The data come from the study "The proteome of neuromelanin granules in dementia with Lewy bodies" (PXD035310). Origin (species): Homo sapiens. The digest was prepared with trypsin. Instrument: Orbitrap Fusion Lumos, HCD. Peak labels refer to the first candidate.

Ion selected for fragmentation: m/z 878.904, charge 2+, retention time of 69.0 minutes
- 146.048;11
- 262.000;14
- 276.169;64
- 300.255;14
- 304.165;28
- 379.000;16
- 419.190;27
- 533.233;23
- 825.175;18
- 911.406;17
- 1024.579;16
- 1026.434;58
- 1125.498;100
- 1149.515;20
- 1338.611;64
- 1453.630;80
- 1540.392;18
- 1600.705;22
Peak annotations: y7 911.406, y8 1026.434, y9 1125.498, y12 1338.611, y13 1453.630, y14 1600.705, b2 304.165, b3 419.190, b5 533.233, a2 276.169
Sequence: (cam)-VFDGGVVDDESYEIR, probability 75%